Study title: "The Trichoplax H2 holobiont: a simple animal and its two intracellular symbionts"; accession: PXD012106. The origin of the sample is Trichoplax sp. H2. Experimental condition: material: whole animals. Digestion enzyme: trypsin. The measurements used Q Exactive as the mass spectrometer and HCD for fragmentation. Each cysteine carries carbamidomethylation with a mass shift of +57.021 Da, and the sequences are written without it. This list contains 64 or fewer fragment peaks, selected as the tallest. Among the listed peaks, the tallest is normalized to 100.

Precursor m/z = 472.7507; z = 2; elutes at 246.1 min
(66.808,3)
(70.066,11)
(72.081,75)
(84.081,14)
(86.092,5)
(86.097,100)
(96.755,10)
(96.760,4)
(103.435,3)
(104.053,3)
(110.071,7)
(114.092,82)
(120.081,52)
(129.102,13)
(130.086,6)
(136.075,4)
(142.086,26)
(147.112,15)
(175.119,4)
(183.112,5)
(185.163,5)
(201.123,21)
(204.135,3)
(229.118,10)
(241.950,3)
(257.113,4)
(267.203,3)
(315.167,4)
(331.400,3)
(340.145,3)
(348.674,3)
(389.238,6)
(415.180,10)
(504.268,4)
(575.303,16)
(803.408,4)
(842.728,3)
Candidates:
1. [Acetyl]-VDIADIEK (99%)
Molecular formula: C41H69N9O16 | Error: +0.7 ppm | Cleavages seen: 6 of 7
Fragment ions:
86.097: immonium L/I
114.092: a1
72.081: immonium V
142.086: b1
575.303: y5
147.112: y1
84.081: immonium K-NH3
129.102: y1-H2O
229.118: a2
415.180: internal DIAD
130.086: y1-NH3
389.238: y3
504.268: y4
257.113: b2
803.408: y7